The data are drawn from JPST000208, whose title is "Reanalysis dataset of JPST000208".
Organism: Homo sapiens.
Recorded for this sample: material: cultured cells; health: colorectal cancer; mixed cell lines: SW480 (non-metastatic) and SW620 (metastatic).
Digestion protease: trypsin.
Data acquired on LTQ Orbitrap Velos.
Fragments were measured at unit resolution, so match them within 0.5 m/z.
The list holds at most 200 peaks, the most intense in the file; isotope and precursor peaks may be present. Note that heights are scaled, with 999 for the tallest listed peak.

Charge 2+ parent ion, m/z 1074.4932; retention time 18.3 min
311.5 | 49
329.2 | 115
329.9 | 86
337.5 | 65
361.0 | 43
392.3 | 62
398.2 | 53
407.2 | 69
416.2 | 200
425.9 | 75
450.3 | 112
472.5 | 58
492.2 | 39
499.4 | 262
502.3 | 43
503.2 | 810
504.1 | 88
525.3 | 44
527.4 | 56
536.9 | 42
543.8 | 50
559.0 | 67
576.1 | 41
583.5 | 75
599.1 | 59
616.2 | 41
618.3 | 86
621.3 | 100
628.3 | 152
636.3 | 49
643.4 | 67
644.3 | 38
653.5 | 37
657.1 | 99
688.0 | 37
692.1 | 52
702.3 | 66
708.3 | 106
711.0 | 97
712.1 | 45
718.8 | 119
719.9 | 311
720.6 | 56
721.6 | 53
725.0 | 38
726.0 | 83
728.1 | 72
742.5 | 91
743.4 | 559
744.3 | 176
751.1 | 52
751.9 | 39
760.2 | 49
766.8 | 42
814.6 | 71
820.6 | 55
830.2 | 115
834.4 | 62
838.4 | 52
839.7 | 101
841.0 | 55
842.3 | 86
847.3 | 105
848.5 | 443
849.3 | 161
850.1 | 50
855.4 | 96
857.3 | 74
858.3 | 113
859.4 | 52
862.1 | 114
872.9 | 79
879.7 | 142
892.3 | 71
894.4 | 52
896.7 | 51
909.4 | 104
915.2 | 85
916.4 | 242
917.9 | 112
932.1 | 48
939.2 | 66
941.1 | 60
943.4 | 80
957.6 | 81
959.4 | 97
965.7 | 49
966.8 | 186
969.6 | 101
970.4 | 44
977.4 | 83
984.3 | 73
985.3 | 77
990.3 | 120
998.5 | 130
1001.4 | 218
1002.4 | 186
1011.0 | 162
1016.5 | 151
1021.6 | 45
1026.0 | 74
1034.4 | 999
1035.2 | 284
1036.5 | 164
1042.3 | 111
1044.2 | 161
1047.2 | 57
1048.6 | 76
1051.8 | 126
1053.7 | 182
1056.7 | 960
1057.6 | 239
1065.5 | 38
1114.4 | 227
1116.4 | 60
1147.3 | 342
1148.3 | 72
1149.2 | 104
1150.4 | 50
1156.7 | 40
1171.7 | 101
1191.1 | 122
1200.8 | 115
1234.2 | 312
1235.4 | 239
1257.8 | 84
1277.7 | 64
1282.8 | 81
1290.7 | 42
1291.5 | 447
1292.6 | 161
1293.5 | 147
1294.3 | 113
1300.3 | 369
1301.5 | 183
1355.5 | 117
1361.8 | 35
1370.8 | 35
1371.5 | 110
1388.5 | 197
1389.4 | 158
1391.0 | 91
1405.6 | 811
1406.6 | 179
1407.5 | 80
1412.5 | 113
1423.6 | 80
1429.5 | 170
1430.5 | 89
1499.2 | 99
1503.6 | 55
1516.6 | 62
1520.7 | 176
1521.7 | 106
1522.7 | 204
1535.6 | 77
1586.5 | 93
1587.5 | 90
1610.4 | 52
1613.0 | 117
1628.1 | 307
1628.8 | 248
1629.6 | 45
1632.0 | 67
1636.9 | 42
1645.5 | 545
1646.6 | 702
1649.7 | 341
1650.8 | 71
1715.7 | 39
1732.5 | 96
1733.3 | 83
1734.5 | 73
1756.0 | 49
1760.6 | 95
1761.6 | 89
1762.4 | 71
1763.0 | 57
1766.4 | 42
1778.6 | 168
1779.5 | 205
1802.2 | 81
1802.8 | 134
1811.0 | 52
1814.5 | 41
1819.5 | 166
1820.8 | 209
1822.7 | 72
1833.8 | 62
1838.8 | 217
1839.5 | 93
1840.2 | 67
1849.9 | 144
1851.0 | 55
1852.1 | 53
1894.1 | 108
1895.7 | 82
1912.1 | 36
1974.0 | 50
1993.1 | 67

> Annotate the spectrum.
* 329.2 = y3
* 398.2 = y4-H2O
* 416.2 = y4
* 499.4 = b5
* 503.2 = y5
* 504.1 = y5 13C
* 618.3 = y6
* 628.3 = b6
* 702.3 = y7-NH3
* 743.4 = b7
* 744.3 = b7 13C
* 830.2 = y8-H2O
* 848.5 = y8
* 849.3 = y8 13C
* 857.3 = b8
* 977.4 = y9
* 984.3 = b10-NH3
* 1001.4 = b10
* 1034.4 = y10
* 1114.4 = b11
* 1147.3 = y11
* 1148.3 = y11 13C
* 1234.2 = y12
* 1291.5 = y13
* 1292.6 = y13 13C
* 1300.3 = b13
* 1388.5 = y14-NH3
* 1389.4 = y14-NH3 13C
* 1405.6 = y14
* 1406.6 = y14 13C
* 1412.5 = b14-NH3
* 1429.5 = b14
* 1430.5 = b14 13C
* 1503.6 = y15-NH3
* 1520.7 = y15
* 1521.7 = y15 13C
* 1645.5 = b16
* 1649.7 = y16
* 1650.8 = y16 13C
* 1715.7 = b17-NH3
* 1732.5 = b17
* 1778.6 = y17
* 1779.5 = y17 13C
* 1819.5 = b18

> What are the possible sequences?
KAVAEEDNGSIGEETDSSPGR
Estimated probability: 99%
Competing matches: none in contention

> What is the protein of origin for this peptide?
Stromal interaction molecule 1 (STIM1, Q13586), residues 651 to 671.

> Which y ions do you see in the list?
y3, y4, y5, y6, y8, y9, y10, y11, y12, y13, y14, y15, y16 and y17.

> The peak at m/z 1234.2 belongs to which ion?
The peak at m/z 1234.2 is assigned to y12, which represents the last 12 residues (SIGEETDSSPGR), charge 1+.